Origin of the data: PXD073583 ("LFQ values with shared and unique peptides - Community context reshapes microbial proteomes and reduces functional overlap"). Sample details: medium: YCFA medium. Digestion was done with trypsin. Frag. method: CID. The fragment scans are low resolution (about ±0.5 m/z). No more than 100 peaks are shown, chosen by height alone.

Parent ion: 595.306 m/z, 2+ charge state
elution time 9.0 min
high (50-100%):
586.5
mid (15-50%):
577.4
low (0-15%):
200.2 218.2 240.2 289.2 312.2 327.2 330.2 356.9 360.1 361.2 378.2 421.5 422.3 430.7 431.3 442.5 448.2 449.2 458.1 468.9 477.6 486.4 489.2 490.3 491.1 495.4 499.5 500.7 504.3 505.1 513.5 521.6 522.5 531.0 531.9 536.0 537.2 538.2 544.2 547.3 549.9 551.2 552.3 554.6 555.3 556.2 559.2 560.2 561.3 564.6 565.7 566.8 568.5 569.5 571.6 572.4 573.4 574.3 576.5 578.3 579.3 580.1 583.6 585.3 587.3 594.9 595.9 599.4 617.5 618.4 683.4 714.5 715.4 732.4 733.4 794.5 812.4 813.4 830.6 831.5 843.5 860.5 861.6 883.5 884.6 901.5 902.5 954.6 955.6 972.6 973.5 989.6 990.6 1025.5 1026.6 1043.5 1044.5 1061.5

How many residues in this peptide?
Its length is 11 residues.

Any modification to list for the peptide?
No reportable modification.

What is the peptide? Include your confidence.
1. EAEKDKEAAAK (almost certain)

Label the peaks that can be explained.
360.1 = y4, 361.2 = y4 M+1, 486.4 = y9-H2O^2, 495.4 = y9^2, 531.0 = y10^2, 555.3 = b5-H2O, 556.2 = b5-H2O M+1, 586.5 = precursor-H2O^2, 617.5 = y6, 618.4 = y6 M+1, 732.4 = y7, 733.4 = y7 M+1, 860.5 = y8, 861.6 = y8 M+1, 1025.5 = b10-H2O, 1026.6 = b10-H2O M+1, 1043.5 = b10, 1044.5 = b10 M+1